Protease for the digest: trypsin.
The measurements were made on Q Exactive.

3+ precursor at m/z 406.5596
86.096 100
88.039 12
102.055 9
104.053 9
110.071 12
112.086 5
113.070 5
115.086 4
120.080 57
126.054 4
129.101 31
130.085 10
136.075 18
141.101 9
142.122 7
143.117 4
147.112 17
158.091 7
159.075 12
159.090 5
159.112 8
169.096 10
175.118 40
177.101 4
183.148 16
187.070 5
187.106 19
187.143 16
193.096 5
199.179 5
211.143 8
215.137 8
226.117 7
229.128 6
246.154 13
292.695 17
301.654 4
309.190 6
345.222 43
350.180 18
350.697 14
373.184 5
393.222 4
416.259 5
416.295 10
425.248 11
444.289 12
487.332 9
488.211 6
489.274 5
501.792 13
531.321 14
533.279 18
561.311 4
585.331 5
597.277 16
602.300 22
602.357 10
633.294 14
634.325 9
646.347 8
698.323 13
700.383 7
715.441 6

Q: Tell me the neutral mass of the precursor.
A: The neutral mass is 1216.657 Da, from (m/z − 1.00728) × 3.

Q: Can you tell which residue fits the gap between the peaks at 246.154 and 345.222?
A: With a residue mass of 99.068, valine (V) matches the gap of 99.068.

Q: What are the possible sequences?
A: KAPAGFDSVVAR
Probability correct: 99%

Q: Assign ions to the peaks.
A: {"imm. D": 88.039, "imm. R-NH3": 112.086, "imm. F": 120.080, "y1-NH3": 158.091, "y1": 175.118, "int(PAG)": 226.117, "y2-NH3": 229.128, "y2": 246.154, "y3": 345.222, "int(PAGF)": 373.184, "b5": 425.248, "y4": 444.289, "int(PAGFD)": 488.211, "y5": 531.321, "y6": 646.347}